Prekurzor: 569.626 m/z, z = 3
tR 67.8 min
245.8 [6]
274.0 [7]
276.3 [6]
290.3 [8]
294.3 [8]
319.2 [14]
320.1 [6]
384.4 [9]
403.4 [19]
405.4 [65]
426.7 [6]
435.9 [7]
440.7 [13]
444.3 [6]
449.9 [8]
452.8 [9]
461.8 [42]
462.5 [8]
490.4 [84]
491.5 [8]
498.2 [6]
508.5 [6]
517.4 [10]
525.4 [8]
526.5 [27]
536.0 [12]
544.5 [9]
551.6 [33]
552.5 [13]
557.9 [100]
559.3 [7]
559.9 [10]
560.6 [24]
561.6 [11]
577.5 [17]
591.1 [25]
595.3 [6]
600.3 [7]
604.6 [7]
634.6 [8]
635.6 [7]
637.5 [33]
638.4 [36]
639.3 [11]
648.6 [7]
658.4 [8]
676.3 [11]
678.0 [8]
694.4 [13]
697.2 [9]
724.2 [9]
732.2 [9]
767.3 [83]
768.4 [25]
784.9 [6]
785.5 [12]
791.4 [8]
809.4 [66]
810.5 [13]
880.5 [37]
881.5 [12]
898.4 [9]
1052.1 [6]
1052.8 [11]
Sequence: EGDKILEIN(deam)GFSLDR
Posterior probability: 99%
Mods: deamidation on N9 | Matched intensity: 50% | Bond coverage: 9 of 14 | Neutral mass: 1705.856 Da
Marked peaks:
m/z 245.8: y4++
m/z 290.3: y2
m/z 384.4: b7-H2O++
m/z 403.4: y3
m/z 405.4: y7++
m/z 449.9: b8++
m/z 461.8: y8++
m/z 490.4: y4
m/z 491.5: y4 13C
m/z 525.4: b5-H2O
m/z 526.5: y9++
m/z 536.0: b10++
m/z 637.5: y5
m/z 638.4: b6-H2O
m/z 639.3: b6-H2O 13C
m/z 694.4: y6
m/z 767.3: b14++
m/z 785.5: b7
m/z 809.4: y7
m/z 810.5: y7 13C
m/z 898.4: b8

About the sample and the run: Sample from Magallana gigas. Sample details: material: gill mitochondria. Protein digestion was performed with trypsin. Fragment ions were generated by CID. Fragments were measured at unit resolution, so match them within 0.5 m/z.